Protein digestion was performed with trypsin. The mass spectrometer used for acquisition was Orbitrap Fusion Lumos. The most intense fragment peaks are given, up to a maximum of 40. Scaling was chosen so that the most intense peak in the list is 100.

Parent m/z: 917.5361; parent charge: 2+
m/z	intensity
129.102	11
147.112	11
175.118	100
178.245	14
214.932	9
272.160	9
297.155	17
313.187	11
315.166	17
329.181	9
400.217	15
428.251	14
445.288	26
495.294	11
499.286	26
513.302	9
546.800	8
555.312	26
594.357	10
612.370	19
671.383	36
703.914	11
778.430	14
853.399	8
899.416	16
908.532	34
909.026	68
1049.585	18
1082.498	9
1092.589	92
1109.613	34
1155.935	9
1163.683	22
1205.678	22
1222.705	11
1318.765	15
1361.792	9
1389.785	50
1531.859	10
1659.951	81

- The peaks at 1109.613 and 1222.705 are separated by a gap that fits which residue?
  Observed 113.092, residue mass 113.084, matched to leucine or isoleucine (L/I).

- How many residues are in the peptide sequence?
  A total of 17 residues.

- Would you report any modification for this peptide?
  No, none.

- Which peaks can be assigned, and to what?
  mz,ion
175.12,y1
297.16,b3-H2O
313.19,internal QLA
315.17,b3
329.18,internal SQL
400.22,internal SQLA
428.25,b4
445.29,y4
499.29,b5
546.80,y10-NH3++
555.31,y10++
594.36,b6-H2O
612.37,b6
671.38,y6
703.91,y13++
908.53,precursor-H2O++
909.03,precursor-NH3++
1092.59,y10-NH3
1109.61,y10
1163.68,b11
1205.68,y11-NH3
1222.71,y11
1318.77,y12-NH3
1361.79,a13
1389.79,b13
1531.86,b15
1659.95,b16

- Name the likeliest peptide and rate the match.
    VSQLALLPQGRPEAAKR | confident, 99%

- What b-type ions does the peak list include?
  b3, b4, b5, b6, b11, b13, b15 and b16.